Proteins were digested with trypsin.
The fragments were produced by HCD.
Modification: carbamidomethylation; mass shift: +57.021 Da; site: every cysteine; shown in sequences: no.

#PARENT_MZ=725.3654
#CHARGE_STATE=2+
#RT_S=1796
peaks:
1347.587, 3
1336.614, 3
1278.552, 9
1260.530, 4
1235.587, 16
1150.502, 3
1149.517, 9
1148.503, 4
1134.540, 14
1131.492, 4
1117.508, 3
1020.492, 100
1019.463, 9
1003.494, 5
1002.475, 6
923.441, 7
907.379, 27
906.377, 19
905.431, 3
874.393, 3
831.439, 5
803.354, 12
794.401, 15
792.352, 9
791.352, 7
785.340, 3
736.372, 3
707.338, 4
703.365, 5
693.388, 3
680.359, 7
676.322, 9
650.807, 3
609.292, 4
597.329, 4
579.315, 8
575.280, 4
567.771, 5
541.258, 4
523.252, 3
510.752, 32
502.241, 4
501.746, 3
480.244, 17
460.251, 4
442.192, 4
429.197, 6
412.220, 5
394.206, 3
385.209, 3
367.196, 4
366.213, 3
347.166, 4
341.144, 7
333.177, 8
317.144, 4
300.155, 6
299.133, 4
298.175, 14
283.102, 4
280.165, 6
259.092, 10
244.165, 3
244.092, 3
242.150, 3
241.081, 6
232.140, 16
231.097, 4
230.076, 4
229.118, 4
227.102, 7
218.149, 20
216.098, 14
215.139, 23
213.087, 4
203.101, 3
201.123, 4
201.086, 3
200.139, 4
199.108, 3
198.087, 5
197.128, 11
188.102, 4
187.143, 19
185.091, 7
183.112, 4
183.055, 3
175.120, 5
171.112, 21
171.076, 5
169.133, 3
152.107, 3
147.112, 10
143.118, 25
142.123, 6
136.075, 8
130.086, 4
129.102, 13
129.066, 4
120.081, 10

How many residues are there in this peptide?
A total of 13 residues.

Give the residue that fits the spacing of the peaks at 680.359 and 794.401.
Observed difference: 114.042. Matching residue: asparagine (N). Residue mass: 114.043.

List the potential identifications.
LTTNPENTVFDAK 0.99

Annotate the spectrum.
120.081,imm(F)
129.102,y1-H2O
130.086,y1-NH3
147.112,y1
185.091,TT-H2O internal
187.143,a2
188.102,TN-CO internal
197.128,b2-H2O
198.087,TN-H2O internal
199.108,PE-CO internal
200.139,y2-H2O
201.123,y2-NH3
203.101,TT internal
215.139,b2
216.098,TN internal
218.149,y2
227.102,PE internal
244.092,EN internal
298.175,b3-H2O
299.133,TTN-H2O internal
317.144,TTN internal
333.177,y3
341.144,NPE internal
412.220,b4-H2O
442.192,TNPE internal
480.244,y4
501.746,y9-H2O²⁺
502.241,y9-NH3²⁺
510.752,y9²⁺
541.258,PENTV internal
567.771,y10²⁺
579.315,y5
609.292,y11-H2O²⁺
680.359,y6
794.401,y7
905.431,y8-H2O
923.441,y8
1020.492,y9
1117.508,y10-NH3
1134.540,y10
1235.587,y11

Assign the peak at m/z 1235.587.
The peak at m/z 1235.587 is assigned to y11, which represents the last 11 residues (TNPENTVFDAK), charge 1+.

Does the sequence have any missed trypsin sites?
Zero missed sites.

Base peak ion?
The peak at m/z 1020.492 is y9: the last 9 residues (PENTVFDAK), charge 1+.